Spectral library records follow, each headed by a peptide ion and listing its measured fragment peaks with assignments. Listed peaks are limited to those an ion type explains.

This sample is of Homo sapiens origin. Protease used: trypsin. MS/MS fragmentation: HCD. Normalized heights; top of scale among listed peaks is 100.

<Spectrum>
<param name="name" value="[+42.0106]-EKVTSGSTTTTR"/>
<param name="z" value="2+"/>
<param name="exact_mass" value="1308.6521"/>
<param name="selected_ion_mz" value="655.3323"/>
<m_z>144.066 175.119 201.123 282.144 283.129 300.155 371.230 381.213 399.223 478.262 482.263 500.277 569.295 569.805 646.327 723.360 810.396 911.442 1010.508</m_z>
<int>4 4 1 31 3 15 3 14 24 2 6 5 3 8 28 16 33 100 65</int>
<annotation>"a1" "y1" "internal-VT" "b2-H2O" "b2-NH3" "b2" "a3" "b3-H2O" "b3" "y4" "b4-H2O" "b4" "b5-H2O" "y11^2+" "prec-H2O^2+" "y7" "y8" "y9" "y10"</annotation>
</Spectrum>
Reliability: 99%

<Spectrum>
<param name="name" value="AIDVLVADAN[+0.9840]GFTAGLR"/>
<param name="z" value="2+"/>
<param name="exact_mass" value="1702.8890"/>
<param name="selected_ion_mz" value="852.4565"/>
<m_z>157.135 175.119 185.129 187.109 215.104 300.158 328.189 371.231 399.226 512.308 611.378 721.404 836.435 907.467 1022.494 1093.535 1192.597 1305.691</m_z>
<int>6 8 13 7 8 92 24 30 72 23 8 53 42 51 59 100 65 33</int>
<annotation>"a2" "y1" "b2" "internal-DV-CO" "internal-DV" "b3" "internal-IDV" "a4" "b4" "b5" "b6" "y7" "y8" "y9" "y10" "y11" "y12" "y13"</annotation>
</Spectrum>
Reliability: 99%

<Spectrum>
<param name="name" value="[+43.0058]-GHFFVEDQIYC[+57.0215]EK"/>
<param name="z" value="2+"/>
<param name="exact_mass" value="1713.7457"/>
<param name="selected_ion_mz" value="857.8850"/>
<m_z>110.072 120.081 129.102 130.086 133.043 136.076 147.113 210.099 229.118 238.094 244.093 245.077 258.145 262.086 276.157 285.135 290.080 295.145 324.101 357.166 373.136 385.162 436.186 472.204 504.234 532.231 599.251 631.297 712.335 823.368 955.422 1003.427 1084.460 1183.530 1330.596</m_z>
<int>40 6 8 7 15 14 6 19 5 100 4 5 9 4 6 5 5 5 5 10 8 38 31 3 3 18 26 6 5 5 4 5 9 5 7</int>
<annotation>"immonium H" "immonium F" "y1-H2O" "y1-NH3" "immonium C(cam)" "immonium Y" "y1" "a2" "internal-VE" "b2" "internal-DQ" "internal-ED" "y2-H2O" "internal-C[+57.0215]E-CO" "y2" "internal-HF" "internal-C[+57.0215]E" "internal-FF" "internal-YC[+57.0215]" "a3" "internal-EDQ" "b3" "y3" "internal-VEDQ" "a4" "b4" "y4" "b5" "y5" "y6-NH3" "y7" "b8" "y8" "y9" "y10"</annotation>
</Spectrum>
Reliability: 99%

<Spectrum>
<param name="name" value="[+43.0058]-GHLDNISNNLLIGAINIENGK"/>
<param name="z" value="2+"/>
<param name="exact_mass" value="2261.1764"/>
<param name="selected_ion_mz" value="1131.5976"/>
<m_z>204.134 210.098 238.093 318.178 323.181 351.178 355.232 429.210 430.194 447.221 466.204 560.302 563.221 580.244 657.327 665.343 674.348 693.331 915.490 1008.453 1028.589 1121.542 1234.619</m_z>
<int>14 8 100 37 11 45 8 10 7 44 17 11 13 53 8 10 11 35 47 32 12 12 14</int>
<annotation>"y2" "a2" "b2" "y3" "a3" "b3" "internal-LIGA" "y4-H2O" "y4-NH3" "y4" "b4" "y5" "b5-NH3" "b5" "y6-NH3" "b12-H2O^2+" "y6" "b6" "y9" "b9" "y10" "b10" "b11"</annotation>
</Spectrum>
Reliability: 99%